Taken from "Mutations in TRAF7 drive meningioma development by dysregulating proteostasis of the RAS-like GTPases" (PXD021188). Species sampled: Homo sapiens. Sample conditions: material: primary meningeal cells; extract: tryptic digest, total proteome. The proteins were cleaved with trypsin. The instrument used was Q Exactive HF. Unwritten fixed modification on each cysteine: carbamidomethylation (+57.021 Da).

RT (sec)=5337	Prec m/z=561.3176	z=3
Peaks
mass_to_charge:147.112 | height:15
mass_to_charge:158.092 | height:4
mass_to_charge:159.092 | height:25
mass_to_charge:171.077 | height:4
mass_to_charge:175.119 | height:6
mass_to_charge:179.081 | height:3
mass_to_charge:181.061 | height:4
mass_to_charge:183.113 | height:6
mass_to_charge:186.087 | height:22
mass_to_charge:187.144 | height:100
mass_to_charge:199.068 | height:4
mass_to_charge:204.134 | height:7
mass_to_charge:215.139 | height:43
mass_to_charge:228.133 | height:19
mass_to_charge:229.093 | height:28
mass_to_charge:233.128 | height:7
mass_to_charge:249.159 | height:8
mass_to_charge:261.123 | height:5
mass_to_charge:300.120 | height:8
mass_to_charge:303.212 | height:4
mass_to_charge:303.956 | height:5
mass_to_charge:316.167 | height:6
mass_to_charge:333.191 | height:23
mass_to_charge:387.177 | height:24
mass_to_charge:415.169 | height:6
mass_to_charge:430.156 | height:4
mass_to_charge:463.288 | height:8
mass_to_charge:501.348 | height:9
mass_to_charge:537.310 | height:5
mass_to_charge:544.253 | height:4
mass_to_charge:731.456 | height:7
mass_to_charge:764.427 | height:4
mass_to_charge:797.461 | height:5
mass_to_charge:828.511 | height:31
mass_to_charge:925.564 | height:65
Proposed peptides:
#1 TLINAEDPPMVVVRK	0.99
Modified residues: none
Elemental formula: C74H128N20O22S
Precursor error: +4.6 ppm
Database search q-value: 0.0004
Source protein: Ras GTPase-activating-like protein IQGAP1 (IQGAP1, P46940)
Protein's organism: Homo sapiens
Stretches of unproven order: T1-L2, I3-D7, M10-V11
Fragment annotation:
mz,ion
187.14,a2
925.56,y8
215.14,b2
828.51,y7
186.09,NA internal
228.13,IN internal
147.11,y1
501.35,y4
463.29,y8(2+)
731.46,y6
430.16,NAED internal
158.09,NA-CO internal
303.21,y2